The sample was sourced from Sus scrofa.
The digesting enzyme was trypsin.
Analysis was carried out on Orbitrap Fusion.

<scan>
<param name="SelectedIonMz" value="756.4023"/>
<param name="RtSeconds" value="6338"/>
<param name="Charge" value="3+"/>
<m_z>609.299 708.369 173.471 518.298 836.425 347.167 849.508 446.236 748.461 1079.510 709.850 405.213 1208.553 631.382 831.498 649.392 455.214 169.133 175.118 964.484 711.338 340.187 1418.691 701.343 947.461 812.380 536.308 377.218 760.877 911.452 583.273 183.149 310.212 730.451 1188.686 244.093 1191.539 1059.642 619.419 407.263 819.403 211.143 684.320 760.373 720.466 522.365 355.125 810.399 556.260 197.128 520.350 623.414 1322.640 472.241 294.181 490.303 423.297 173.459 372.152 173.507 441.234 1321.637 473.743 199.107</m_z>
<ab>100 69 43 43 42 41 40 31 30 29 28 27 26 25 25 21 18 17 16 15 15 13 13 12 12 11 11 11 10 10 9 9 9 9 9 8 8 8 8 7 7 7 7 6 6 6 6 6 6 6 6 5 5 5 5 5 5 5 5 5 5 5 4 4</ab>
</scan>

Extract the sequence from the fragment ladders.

Precursor neutral mass is 2266.185 Da (m/z 756.4023, charge state 3+).

y ladder, starting at 19.018 for water plus a proton, read from the C-terminus:
y1 175.118: +156.100 = R
y3 347.167: +172.049 = perhaps D + G (order unknown)
y4 446.236: +99.069 = V
y5 609.299: +163.063 = Y
y6 708.369: +99.070 = V
y7 836.425: +128.056 = Q
y8 964.484: +128.059 = Q
y9 1079.510: +115.026 = D
y10 1208.553: +129.043 = E
y11 1321.637: +113.084 = L/I
y12 1418.691: +97.054 = P
From: last y ion; to: whole peptide (MH+); difference: 848.50 = a stretch that the mass alone does not identify

b ions read from the N-terminal end; the starting point is a proton (1.007):
b? 536.308: +535.301 = a stretch that the mass alone does not identify
b? 649.392: +113.084 = L/I
b? 748.461: +99.069 = V
b? 849.508: +101.047 = T
b? 1059.642: +210.134 = perhaps L/I + P (order unknown)
b? 1188.686: +129.044 = E

What the steps support is (535.301 Da)LVTPLEDQQVYV(172.049 Da)R; they leave the rest open. Read L as L or I.

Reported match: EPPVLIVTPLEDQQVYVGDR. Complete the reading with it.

535.301 Da is EPPVL, whose residues add up to 535.301.
172.049 Da is GD, whose residues add up to 172.048.
The peptide's calculated mass is 2266.185 Da.

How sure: 0.99
What each peak is: 169.133 (internal-PV-28) | 175.118 (y1) | 183.149 (internal-PL-28) | 197.128 (internal-PV) | 199.107 (a2) | 211.143 (internal-PL) | 244.093 (internal-DQ) | 294.181 (internal-PPV) | 310.212 (internal-PVL) | 340.187 (internal-PLE) | 347.167 (y3) | 372.152 (internal-DQQ) | 405.213 (b4-18) | 407.263 (internal-PPVL) | 423.297 (internal-PVLI) | 441.234 (internal-TPLE) | 446.236 (y4) | 455.214 (internal-PLED) | 473.743 (y8-18^2) | 518.298 (b5-18) | 520.350 (internal-PPVLI) | 522.365 (internal-PVLIV) | 536.308 (b5) | 583.273 (internal-PLEDQ) | 609.299 (y5) | 619.419 (internal-PPVLIV) | 623.414 (internal-PVLIVT) | 631.382 (b6-18) | 649.392 (b6) | 701.343 (y12-17^2) | 708.369 (y6) | 709.850 (y12^2) | 720.466 (a7) | 730.451 (b7-18) | 748.461 (b7) | 760.373 (y13^2) | 760.877 (y13^2+i) | 819.403 (y7-17) | 831.498 (b8-18) | 836.425 (y7) | 849.508 (b8) | 947.461 (y8-17) | 964.484 (y8) | 1059.642 (b10) | 1079.510 (y9) | 1188.686 (b11) | 1208.553 (y10) | 1321.637 (y11) | 1322.640 (y11+i) | 1418.691 (y12)